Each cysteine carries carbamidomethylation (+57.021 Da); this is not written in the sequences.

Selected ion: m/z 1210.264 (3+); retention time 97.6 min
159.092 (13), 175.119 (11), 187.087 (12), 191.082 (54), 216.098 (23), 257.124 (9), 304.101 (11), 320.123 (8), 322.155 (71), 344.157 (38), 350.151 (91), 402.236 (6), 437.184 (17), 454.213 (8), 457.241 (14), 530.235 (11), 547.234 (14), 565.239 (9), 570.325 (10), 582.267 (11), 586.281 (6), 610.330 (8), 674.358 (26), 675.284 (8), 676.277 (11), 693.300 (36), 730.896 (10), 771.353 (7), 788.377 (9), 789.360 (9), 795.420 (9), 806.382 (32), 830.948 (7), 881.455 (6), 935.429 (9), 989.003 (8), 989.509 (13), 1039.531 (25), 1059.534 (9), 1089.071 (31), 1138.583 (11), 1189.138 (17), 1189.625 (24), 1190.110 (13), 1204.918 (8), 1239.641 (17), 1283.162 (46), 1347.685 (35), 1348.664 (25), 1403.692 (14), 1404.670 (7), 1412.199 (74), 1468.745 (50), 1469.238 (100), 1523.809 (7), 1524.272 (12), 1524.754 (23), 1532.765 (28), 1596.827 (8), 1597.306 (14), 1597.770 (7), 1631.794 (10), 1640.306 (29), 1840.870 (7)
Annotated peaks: 159.092 = Imm-W, 175.119 = y1, 216.098 = internal SQ, 257.124 = internal QQ, 322.155 = a2, 344.157 = internal SQQ, 350.151 = b2, 437.184 = b3, 457.241 = internal SQQI, 530.235 = internal WSQQ, 547.234 = b4-H2O, 565.239 = b4, 610.330 = y10++, 674.358 = y12++, 675.284 = b5-H2O, 676.277 = b5-NH3, 693.300 = b5, 730.896 = y13++, 788.377 = b6-H2O, 789.360 = b6-NH3, 795.420 = y14++, 806.382 = b6, 830.948 = y15++, 881.455 = y16++, 935.429 = b7, 989.003 = y18++, 989.509 = y18++ 13C, 1039.531 = y19++, 1089.071 = y20++, 1138.583 = y21++, 1189.138 = y22++, 1239.641 = y23++, 1283.162 = y24++, 1347.685 = y12, 1403.692 = y26-NH3++, 1412.199 = y26++, 1468.745 = y27++, 1469.238 = y27++ 13C, 1524.272 = y28-NH3++, 1532.765 = y28++, 1596.827 = y29++, 1631.794 = y30-NH3++, 1640.306 = y30++
Candidate peptides:
1. YWSQQIEESTTVVTSQTAEIGAAEMTLTELRR (99%)
Modified residues: none
Calculated monoisotopic mass: 3627.7727 Da
Cleavages seen: 20 of 31
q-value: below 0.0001
Precursor neutral mass: 3627.770 Da
Order not fixed by the main ion series: Y1-W2, S15-Q16, G21-A22, A23-R31

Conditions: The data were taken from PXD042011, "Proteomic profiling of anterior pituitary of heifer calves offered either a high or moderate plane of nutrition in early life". The specimen is from Bos taurus. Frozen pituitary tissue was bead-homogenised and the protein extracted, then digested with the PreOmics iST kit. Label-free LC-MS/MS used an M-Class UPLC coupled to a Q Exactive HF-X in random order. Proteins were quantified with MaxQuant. Recorded for this sample: material: anterior pituitary; time: 21 weeks of age. Digest: trypsin. The method of fragmentation was HCD.